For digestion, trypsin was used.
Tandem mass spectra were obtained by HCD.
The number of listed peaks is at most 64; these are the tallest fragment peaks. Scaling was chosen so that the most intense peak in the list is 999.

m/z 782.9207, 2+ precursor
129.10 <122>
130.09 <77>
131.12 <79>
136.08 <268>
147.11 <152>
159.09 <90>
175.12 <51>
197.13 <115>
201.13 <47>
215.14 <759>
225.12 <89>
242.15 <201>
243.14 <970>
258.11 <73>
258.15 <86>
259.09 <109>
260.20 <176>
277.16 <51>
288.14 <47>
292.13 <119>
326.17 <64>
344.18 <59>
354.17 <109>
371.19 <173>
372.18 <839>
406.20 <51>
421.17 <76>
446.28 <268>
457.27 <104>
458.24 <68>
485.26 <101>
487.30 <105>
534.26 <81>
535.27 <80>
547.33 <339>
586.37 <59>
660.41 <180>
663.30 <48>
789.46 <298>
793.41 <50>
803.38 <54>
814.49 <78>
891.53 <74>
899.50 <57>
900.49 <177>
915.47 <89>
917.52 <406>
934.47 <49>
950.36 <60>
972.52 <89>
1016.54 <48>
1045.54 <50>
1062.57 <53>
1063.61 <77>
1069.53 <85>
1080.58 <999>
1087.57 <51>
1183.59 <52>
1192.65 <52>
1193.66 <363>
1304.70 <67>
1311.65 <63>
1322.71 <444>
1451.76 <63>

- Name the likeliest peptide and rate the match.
  LQ[Deamidated]EIYQELTWLK
Estimated confidence: 0.99

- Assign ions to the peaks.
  {"y1": 147.11, "y2": 260.20, "y3": 446.28, "y4": 547.33, "y5": 660.41, "y6": 789.46, "y7": 917.52, "y8": 1080.58, "y9": 1193.66, "y10": 1322.71, "y11": 1451.76, "b2": 243.14, "b3": 372.18, "b4": 485.26, "y1-H2O": 129.10, "y1-NH3": 130.09, "y7-H2O": 899.50, "y7-NH3": 900.49, "y8-H2O": 1062.57, "y10-H2O": 1304.70, "b2-H2O": 225.12, "b3-H2O": 354.17, "a2": 215.14, "a3": 344.18, "a4": 457.27, "internal QE": 258.11, "internal Q[Deamidated]E": 259.09, "internal IY": 277.16, "internal TW": 288.14, "internal YQ": 292.13, "internal QEL": 371.19, "internal EIY": 406.20, "internal YQE": 421.17, "internal EIYQ": 534.26, "immonium Y": 136.08, "immonium W": 159.09}

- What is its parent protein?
  CD209 antigen (CD209, Q9NNX6), residues 143 to 154.